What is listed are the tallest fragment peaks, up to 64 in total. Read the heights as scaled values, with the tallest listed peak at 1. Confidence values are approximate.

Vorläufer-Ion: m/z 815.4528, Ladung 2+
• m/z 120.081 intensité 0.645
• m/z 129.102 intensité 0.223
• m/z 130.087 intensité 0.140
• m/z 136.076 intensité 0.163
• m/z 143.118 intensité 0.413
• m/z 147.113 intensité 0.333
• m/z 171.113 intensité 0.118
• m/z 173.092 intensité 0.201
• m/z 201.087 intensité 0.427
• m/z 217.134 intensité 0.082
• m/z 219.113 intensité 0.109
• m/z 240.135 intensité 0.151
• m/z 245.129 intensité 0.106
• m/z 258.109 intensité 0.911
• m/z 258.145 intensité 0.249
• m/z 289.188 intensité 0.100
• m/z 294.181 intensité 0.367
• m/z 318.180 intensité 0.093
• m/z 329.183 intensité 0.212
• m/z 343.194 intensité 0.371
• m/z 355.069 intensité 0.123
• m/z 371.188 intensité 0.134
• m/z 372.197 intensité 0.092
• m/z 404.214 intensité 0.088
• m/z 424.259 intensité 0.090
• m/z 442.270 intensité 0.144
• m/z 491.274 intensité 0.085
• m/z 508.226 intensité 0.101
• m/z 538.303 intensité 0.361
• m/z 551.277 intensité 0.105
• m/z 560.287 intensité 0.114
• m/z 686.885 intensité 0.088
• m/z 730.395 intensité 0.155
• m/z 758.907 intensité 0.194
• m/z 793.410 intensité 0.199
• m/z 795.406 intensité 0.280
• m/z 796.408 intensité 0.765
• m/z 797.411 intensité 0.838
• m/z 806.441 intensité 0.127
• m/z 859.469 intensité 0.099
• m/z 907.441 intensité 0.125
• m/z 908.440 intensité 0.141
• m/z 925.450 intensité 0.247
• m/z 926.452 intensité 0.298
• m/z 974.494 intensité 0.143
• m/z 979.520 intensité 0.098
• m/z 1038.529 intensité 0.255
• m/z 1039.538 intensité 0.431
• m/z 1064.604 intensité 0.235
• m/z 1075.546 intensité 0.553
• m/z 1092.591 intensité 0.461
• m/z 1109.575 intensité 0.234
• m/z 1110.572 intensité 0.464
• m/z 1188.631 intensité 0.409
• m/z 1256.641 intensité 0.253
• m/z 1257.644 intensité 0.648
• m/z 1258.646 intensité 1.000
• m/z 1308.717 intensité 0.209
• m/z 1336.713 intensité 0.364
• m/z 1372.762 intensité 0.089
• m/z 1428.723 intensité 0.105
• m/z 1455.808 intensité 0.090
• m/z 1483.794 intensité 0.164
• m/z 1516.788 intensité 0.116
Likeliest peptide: IGSLAITDVSLPFFK + a sodium ion in place of a proton (+21.982 Da) (site open)
Posterior probability: 90%
Species: Aspergillus oryzae
Observed mass: 1628.891 Da
Peaks accounted for: imm. F = 120.081 | y9 = 1075.546 | b11 = 1092.591 | a2 = 143.118 | y10 = 1188.631 | y2 = 294.181 | b13 = 1336.713 | y4 = 538.303 | y1 = 147.113 | b3 = 258.145 | a11 = 1064.604 | y1-H2O = 129.102 | internal GSLA = 329.183 | a13 = 1308.717 | b8 = 793.410 | y14^2 = 758.907 | b14 = 1483.794 | y13^2 = 730.395 | b3-H2O = 240.135 | b5 = 442.270 | y8 = 974.494 | y1-NH3 = 130.087 | p-H2O^2 = 806.441 | b2 = 171.113 | y14 = 1516.788 | b10 = 979.520 | b5-H2O = 424.259 | y12 = 1372.762 | y12^2 = 686.885

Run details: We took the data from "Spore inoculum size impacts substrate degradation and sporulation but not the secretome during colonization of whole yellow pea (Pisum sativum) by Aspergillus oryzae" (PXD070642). Species in the dataset: Lathyrus oleraceus and Aspergillus oryzae RIB40. Digestion: trypsin. Instrument for these spectra: Orbitrap Exploris 480.